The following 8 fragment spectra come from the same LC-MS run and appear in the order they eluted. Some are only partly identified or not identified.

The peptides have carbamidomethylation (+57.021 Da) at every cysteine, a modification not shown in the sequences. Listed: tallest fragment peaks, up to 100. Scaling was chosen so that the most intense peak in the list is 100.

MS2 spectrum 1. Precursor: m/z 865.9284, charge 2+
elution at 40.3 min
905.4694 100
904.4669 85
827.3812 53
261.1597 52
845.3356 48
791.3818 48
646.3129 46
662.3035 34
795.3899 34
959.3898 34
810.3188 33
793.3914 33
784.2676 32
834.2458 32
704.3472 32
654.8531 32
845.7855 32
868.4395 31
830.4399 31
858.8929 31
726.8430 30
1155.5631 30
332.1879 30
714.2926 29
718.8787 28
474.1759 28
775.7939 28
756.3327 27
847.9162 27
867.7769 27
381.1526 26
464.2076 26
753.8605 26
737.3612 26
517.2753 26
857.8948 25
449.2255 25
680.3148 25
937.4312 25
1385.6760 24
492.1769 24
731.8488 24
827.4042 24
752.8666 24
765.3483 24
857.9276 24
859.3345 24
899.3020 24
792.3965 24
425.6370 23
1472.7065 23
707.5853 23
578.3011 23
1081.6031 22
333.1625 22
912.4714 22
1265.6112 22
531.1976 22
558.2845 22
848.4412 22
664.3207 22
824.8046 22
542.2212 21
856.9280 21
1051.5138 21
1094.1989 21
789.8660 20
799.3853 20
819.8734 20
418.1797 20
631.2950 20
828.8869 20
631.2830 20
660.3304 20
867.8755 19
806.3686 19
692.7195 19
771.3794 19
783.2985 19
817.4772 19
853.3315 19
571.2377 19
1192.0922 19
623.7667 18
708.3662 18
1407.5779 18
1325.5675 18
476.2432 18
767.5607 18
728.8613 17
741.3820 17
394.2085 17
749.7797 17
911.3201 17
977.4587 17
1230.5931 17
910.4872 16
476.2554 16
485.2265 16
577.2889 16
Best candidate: FISTQSYLSEVSGGQK - 99%
Cleavages seen: 9 of 15
Assignments:
261.16  b2
332.19  y3
476.24  y5
558.28  y6-NH3
577.29  b5
646.31  b6-H2O
664.32  b6
704.35  y7
726.84  y14-H2O²⁺
791.38  y8
792.40  y15²⁺
827.40  b7
856.93  precursor-H2O²⁺
904.47  y9
1265.61  y12-NH3

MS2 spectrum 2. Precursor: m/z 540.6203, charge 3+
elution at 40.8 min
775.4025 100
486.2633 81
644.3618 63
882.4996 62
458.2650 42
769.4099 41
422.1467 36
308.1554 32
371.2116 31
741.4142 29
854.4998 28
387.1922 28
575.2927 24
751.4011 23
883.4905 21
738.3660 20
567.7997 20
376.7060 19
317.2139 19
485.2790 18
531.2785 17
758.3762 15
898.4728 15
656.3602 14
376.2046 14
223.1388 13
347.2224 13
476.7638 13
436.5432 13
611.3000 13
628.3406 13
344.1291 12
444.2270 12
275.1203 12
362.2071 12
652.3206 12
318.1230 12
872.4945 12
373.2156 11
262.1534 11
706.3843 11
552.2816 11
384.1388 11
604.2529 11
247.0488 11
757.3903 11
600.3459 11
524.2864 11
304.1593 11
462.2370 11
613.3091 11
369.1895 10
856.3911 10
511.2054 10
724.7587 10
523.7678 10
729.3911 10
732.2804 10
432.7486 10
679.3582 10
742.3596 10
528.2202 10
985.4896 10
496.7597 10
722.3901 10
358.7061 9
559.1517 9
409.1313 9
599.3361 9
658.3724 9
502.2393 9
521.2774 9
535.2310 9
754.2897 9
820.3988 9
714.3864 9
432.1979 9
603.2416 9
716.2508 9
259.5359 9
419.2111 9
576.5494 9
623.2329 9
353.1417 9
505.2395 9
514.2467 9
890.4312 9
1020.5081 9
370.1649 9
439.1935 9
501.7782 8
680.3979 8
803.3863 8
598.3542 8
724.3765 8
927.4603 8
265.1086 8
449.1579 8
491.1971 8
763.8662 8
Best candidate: RTEVLT[Dehydrated]SLYEEAVK - 25% or RTEVLTS[Dehydrated]LYEEAVK - 15%
Same sequence; the site is what is uncertain.
Assignments, assuming the first:
317.21  y3
369.19  b3-H2O
370.16  b3-NH3
376.20  b7-H2O²⁺
387.19  b3
422.15  int. YEE
432.75  b8-H2O²⁺
458.27  a4
486.26  b4
535.23  int. LYEE
567.80  y10²⁺
575.29  y5
599.34  b5
652.32  b11²⁺
738.37  y6
741.41  a7
751.40  b7-H2O
769.41  b7
854.50  a8
882.50  b8

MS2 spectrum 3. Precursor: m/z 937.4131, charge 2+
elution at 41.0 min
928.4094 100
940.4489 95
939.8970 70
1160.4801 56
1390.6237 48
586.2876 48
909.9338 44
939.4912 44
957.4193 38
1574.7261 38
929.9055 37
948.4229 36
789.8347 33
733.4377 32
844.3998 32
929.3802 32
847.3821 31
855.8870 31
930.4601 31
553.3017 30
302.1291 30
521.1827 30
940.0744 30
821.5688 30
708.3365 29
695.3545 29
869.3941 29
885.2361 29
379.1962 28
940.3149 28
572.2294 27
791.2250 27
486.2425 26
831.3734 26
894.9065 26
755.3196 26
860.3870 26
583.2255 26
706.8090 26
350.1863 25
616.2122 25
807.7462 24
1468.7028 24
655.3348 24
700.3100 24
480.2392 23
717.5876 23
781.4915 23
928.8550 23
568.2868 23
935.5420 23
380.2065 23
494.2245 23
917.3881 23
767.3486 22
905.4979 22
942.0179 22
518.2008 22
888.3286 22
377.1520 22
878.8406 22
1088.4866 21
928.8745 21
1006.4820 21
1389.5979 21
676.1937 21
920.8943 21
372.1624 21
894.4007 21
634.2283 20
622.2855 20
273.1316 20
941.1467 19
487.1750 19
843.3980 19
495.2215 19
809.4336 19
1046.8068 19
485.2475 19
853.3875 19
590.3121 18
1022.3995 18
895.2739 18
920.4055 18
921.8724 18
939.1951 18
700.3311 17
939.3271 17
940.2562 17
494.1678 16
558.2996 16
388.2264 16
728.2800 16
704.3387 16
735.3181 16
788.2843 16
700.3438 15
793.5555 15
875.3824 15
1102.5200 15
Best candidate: YHAITQEFENFDTMK - 99%
Cleavages seen: 9 of 14
Assignments:
273.13  a2
372.16  b3
379.20  y3
485.25  b4
494.22  y4
558.30  a5
568.29  b5-H2O
572.23  y9-NH3²⁺
586.29  b5
755.32  y6
789.83  b13-H2O²⁺
843.40  b7
847.38  y14-NH3²⁺
855.89  y14²⁺
928.41  precursor-H2O²⁺
1160.48  y9
1389.60  y11

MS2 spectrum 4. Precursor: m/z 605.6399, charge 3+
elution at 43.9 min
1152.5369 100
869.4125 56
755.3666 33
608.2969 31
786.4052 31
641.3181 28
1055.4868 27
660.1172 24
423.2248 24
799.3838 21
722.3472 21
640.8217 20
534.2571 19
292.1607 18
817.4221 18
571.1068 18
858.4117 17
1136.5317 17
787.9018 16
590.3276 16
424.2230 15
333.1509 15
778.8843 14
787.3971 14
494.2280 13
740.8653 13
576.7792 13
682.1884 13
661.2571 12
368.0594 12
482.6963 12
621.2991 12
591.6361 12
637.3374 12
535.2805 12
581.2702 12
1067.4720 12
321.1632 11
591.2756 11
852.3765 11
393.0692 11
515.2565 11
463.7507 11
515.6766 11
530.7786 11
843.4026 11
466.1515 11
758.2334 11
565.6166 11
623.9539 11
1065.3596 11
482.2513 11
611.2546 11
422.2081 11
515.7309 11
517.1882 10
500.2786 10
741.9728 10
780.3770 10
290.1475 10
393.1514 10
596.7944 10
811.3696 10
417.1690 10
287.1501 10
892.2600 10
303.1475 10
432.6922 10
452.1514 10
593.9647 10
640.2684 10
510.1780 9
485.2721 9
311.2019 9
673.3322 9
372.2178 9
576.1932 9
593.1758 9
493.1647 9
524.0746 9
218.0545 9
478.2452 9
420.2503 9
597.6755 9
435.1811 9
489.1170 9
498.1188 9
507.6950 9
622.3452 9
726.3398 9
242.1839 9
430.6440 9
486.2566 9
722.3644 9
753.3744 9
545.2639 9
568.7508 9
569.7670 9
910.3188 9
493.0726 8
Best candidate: SIK[Carbamyl]YKPWNFGQFEK - 55% or [Carbamyl]-SIKYKPWNFGQFEK - 30%
Same sequence; the site is what is uncertain.
Assignments, assuming the first:
333.15  int. FGQ
372.22  b3
423.22  y3
530.78  b8²⁺
534.26  y4-NH3
535.28  b4
576.78  y9²⁺
591.28  y5-NH3
608.30  y5
640.82  y10²⁺
641.32  y10²⁺ M+1
722.36  y11²⁺
755.37  y6
799.38  y12-NH3²⁺
852.38  y7-NH3
869.41  y7
1055.49  y8
1152.54  y9

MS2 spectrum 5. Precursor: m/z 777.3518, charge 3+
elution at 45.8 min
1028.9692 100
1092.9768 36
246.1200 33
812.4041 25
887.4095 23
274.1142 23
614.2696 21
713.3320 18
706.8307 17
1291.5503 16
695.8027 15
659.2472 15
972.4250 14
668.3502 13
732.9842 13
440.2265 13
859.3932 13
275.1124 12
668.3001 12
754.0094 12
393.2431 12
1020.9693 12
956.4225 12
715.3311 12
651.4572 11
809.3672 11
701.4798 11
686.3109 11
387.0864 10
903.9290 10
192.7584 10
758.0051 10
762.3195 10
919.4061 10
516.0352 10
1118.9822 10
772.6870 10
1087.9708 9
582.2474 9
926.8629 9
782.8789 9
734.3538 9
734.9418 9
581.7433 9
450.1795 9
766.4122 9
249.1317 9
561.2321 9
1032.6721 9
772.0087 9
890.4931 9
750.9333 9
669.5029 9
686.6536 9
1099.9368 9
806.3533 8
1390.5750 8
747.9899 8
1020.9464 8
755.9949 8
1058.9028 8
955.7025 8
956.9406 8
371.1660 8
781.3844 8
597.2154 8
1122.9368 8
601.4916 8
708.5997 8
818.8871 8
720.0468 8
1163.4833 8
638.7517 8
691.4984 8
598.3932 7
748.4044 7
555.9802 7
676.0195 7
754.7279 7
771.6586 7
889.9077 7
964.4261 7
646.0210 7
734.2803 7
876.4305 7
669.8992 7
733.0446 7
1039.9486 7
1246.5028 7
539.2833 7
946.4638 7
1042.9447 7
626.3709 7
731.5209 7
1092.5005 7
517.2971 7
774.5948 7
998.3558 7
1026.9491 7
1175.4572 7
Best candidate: unassigned

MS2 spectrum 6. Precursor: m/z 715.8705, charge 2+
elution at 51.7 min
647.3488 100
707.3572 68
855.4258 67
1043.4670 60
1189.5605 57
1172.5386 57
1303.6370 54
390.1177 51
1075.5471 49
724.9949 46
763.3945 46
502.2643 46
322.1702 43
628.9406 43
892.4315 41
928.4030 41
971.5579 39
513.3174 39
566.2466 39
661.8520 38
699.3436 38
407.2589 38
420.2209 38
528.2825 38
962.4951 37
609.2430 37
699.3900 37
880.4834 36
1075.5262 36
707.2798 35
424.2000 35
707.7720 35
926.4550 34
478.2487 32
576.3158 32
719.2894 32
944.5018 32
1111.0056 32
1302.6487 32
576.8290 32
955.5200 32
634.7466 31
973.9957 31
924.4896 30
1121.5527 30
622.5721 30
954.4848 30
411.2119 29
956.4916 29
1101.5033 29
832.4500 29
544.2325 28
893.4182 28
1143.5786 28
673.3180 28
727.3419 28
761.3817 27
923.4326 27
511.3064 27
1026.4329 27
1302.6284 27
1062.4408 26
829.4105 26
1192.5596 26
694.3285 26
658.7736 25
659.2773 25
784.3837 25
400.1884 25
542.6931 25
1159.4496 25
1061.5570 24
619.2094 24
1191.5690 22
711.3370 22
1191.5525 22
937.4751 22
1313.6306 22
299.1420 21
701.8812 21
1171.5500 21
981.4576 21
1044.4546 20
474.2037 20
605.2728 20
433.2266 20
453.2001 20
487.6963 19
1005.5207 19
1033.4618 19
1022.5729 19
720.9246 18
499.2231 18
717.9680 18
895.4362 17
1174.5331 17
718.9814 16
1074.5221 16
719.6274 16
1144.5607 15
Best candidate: KIDS[Dehydrated]LMNAVGCLK - 75% or KID[Dehydrated]SLMNAVGCLK - 15%
Same sequence; the site is what is uncertain.
Assignments, assuming the first:
420.22  y3
576.32  y5
647.35  y6
707.36  precursor-NH3²⁺
761.38  y7
784.38  b7
855.43  b8
892.43  y8
937.48  b9-NH3
954.48  b9
1005.52  y9
1074.52  y10
1171.55  b11
1172.54  y11-NH3
1189.56  y11
1302.65  y12

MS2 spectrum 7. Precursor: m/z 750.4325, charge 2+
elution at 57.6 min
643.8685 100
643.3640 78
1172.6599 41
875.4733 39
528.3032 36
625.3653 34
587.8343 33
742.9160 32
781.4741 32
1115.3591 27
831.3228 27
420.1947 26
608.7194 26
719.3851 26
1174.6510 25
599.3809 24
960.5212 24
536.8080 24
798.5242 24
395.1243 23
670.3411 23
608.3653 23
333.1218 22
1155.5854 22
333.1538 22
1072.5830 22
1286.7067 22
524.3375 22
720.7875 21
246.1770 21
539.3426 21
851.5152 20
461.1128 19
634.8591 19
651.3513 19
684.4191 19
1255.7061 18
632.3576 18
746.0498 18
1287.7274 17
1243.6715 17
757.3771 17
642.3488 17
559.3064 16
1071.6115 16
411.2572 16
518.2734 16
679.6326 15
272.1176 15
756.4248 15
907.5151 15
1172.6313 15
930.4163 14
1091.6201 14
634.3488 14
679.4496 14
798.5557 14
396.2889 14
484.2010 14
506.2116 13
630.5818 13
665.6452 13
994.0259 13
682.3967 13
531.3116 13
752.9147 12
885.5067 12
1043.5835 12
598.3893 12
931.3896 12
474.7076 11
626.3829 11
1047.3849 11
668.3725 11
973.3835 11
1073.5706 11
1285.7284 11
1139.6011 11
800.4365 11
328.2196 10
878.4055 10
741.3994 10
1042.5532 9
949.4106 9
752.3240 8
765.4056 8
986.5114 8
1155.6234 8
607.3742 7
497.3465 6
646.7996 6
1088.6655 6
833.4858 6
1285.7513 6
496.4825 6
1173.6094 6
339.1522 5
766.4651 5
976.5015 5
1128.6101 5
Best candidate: TILTLT[Dehydrated]GVSTLGDVK - 80% or TILT[Dehydrated]LTGVSTLGDVK - 10%
Same sequence; the site is what is uncertain.
Assignments, assuming the first:
246.18  y2
328.22  b3
411.26  b4-H2O
524.34  b5-H2O
531.31  y5
607.37  b6-H2O
632.36  y6
634.35  y13-H2O²⁺
634.86  y13-NH3²⁺
643.36  y13²⁺
643.87  y13²⁺ M+1
682.40  b7
719.39  y7
781.47  b8
800.44  y8-H2O
875.47  y9
1071.61  y11
1155.62  y12-NH3
1172.66  y12
1285.73  y13

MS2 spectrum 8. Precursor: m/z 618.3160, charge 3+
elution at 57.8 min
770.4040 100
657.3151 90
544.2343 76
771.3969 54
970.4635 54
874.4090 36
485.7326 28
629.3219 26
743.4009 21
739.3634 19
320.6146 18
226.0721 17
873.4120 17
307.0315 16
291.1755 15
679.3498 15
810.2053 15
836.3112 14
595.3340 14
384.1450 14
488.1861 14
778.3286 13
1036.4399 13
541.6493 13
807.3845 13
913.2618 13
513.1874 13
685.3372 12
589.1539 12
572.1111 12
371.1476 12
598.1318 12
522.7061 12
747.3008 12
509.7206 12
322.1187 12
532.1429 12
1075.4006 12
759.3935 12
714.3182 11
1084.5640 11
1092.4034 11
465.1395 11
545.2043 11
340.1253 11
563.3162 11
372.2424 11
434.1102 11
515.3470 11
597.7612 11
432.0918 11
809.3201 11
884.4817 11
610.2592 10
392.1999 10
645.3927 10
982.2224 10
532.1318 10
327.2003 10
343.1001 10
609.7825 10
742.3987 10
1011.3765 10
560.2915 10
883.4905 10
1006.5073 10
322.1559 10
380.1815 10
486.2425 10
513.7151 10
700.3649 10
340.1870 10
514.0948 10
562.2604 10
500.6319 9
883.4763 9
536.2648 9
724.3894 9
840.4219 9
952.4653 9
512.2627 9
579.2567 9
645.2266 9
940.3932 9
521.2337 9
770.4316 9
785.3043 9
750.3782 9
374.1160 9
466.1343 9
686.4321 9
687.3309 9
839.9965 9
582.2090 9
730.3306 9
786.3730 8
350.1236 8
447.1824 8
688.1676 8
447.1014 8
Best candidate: PPGEYIIIPSTFEPHR - 85%
Cleavages seen: 7 of 15
Assignments:
392.20  y3-NH3
447.18  int. PGEY
485.73  y8²⁺
521.23  y4-NH3
544.23  b5
629.32  a6
657.32  b6
685.34  y5
770.40  b7
786.37  y6
873.41  y7
883.49  b8
952.47  y8-H2O
970.46  y8

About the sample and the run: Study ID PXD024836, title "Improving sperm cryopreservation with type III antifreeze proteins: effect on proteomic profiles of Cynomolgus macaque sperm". The study asks how antifreeze protein III (AFP III) protects cynomolgus macaque sperm during cryopreservation. Sperm proteomes of three groups were compared: fresh sperm, sperm frozen-thawed without AFP III, and sperm frozen-thawed with 0.1 µg/ml AFP III. Sample details: organism: Macaca fascicularis; material: sperm. For digestion, trypsin was used. The spectra were recorded on timsTOF Pro.